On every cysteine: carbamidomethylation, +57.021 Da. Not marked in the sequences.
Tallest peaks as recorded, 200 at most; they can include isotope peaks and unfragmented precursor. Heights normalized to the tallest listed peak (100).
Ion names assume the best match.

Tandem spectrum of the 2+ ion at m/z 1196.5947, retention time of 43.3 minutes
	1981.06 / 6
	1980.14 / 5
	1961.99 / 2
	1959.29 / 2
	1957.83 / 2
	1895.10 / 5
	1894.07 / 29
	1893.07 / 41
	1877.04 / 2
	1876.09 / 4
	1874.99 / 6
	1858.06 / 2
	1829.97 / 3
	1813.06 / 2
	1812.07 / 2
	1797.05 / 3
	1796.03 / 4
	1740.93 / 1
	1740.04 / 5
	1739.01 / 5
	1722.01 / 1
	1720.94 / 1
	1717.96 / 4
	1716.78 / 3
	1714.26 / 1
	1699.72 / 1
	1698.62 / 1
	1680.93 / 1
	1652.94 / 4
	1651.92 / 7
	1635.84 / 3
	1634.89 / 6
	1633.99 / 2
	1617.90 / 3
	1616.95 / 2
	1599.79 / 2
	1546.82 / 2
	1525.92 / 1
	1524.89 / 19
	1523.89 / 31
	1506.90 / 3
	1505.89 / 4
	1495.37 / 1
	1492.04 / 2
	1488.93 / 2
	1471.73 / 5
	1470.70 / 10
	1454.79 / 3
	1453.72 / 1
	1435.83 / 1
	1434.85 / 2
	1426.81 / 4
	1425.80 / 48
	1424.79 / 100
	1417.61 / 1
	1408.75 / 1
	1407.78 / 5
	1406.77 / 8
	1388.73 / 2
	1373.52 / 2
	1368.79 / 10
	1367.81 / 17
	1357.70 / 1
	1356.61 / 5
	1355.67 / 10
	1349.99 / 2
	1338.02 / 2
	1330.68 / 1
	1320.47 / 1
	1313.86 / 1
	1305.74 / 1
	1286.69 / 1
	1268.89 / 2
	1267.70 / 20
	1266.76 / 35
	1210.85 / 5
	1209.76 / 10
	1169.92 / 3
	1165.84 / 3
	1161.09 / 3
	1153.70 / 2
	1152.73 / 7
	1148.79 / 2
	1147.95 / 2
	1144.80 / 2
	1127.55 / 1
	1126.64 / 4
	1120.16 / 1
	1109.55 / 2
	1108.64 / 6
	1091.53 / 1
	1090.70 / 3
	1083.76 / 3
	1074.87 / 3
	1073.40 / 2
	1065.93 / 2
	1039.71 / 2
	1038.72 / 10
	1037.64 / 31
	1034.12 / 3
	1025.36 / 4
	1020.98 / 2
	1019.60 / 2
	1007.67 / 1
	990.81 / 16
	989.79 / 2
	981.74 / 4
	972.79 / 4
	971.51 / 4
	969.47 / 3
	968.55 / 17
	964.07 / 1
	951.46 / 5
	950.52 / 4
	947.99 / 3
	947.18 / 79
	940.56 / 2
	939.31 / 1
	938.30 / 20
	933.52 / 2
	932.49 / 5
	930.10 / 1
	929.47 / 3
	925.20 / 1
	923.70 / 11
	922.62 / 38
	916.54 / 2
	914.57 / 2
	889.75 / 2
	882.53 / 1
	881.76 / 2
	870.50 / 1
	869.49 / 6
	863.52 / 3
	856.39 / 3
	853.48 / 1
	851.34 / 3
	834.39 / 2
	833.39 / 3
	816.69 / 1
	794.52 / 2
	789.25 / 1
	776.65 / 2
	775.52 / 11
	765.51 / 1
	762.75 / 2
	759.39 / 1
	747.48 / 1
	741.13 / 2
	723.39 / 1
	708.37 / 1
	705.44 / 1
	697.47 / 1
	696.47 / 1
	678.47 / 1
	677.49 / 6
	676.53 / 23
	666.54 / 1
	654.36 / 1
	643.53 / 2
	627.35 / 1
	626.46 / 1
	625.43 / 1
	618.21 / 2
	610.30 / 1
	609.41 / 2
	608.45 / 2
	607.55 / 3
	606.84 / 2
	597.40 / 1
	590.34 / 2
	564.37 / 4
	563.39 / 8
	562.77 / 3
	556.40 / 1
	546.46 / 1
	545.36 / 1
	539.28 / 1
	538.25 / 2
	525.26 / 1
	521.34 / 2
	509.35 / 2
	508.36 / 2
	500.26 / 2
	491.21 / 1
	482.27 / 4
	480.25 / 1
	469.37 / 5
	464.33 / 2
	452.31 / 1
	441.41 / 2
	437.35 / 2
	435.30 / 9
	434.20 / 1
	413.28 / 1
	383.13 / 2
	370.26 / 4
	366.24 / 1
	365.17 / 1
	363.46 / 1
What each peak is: 435.30 = y3 +IFR, 563.39 = y4 +Q, 676.53 = y5 +L, 775.52 = y6 +V, 922.62 = y7 +F, 1037.64 = y8 +D, 1152.73 = y9 +D, 1209.76 = y10 +G, 1266.76 = y11 +G, 1367.81 = y12 +T, 1424.79 = y13 +G, 1523.89 = y14 +V, 1651.92 = y15 +Q, 1739.01 = y16 +S, 1796.03 = y17 +G, 1893.07 = y18 +P, 947.18 = y18 2+, 1980.14 = y19 +S, 990.81 = y19 2+, 1034.12 = y20 2+ +S, 1083.76 = y21 2+ +V, 869.49 = b9, 968.55 = b10 +V, 1126.64 = b12 +GT, 1355.67 = b15 +GGD, 1470.70 = b16 +D, 1617.90 = b17 +F, 1716.78 = b18 +V, 1829.97 = b19 +L, 1406.77 = y13-H2O, 1505.89 = y14-H2O, 1633.99 = y15-H2O, 1634.89 = y15-NH3, 1874.99 = y18-H2O, 938.30 = y18-H2O 2+, 482.27 = b5-H2O, 950.52 = b10-H2O, 951.46 = b10-NH3, 1108.64 = b12-H2O, 940.56 = a10, 564.37 = y4 isotope, 677.49 = y5 isotope, 776.65 = y6 isotope, 870.50 = b9 isotope, 923.70 = y7 isotope, 969.47 = b10 isotope, 1038.72 = y8 isotope, 1127.55 = b12 isotope, 1153.70 = y9 isotope, 1210.85 = y10 isotope, 1267.70 = y11 isotope, 1356.61 = b15 isotope, 1368.79 = y12 isotope, 1425.80 = y13 isotope, 1471.73 = b16 isotope, 1524.89 = y14 isotope, 1635.84 = y15-NH3 isotope, 1652.94 = y15 isotope, 1740.04 = y16 isotope, 1797.05 = y17 isotope, 1894.07 = y18 isotope, 1981.06 = y19 isotope
Candidate: PEVSSPGSQVGTGGDDFVLQIFR
Confidence: 99%
Formula: C105H162N28O36
Mass error: +1.8 ppm
Share of listed intensity explained: 75%
Backbone bonds with an ion: 19 of 22
Protein: Bifunctional pilus assembly protein PilQ/type II secretion pathway protein D (pilQ, A0A5M3T0T7)
Cleavage: one end was not made by the enzyme
Order not shown by the fragments: P1-E2, I21-R23

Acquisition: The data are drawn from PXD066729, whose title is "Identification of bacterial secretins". The sample: organism: Limnospira platensis (Arthrospira platensis); material: cell envelope. Enzyme: trypsin. These are CID spectra acquired on LTQ Orbitrap Elite. Fragment m/z values are accurate only to about 0.5.